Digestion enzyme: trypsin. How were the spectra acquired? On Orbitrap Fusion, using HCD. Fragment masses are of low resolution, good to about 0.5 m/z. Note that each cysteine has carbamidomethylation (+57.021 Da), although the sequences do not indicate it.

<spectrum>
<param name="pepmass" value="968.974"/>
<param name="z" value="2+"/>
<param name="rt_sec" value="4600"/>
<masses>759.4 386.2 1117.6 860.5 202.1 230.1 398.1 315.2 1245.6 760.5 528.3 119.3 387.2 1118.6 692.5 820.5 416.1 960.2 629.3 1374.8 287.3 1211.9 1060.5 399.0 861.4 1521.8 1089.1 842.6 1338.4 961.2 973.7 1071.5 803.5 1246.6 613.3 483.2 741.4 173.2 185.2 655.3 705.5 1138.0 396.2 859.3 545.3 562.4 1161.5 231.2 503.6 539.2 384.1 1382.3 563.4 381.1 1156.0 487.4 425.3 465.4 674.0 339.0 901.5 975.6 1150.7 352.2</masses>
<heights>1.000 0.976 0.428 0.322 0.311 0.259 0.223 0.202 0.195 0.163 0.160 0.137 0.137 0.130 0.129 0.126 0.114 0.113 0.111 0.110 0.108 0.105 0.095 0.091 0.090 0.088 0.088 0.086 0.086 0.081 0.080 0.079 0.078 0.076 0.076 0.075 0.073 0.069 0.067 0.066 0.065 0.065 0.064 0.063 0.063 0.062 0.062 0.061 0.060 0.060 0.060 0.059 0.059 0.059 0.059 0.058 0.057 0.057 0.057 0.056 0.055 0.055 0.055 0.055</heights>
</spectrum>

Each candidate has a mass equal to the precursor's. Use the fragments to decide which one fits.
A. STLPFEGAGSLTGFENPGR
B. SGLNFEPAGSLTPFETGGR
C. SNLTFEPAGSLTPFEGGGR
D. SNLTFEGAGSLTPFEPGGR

(D)
A count of matched b and y ions gives 6 for A, 1 for B, 12 for C and 16 for D.

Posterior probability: 99%
Assigned peaks: y7 759.4, y4 386.2, y11 1117.6, y8 860.5, b2 202.1, b4-H2O 398.1, b3 315.2, y13 1245.6, y7 iso1 760.5, y4 iso1 387.2, y11 iso1 1118.6, b6 692.5, b8 820.5, b4 416.1, precursor-H2O++ 960.2, y14 1374.8, a3 287.3, y10 1060.5, y8 iso1 861.4, y15 1521.8, y9 973.7, y13 iso1 1246.6, y7-H2O 741.4, b9-H2O 859.3, b5-H2O 545.3, b12-NH3 1161.5, y9++ 487.4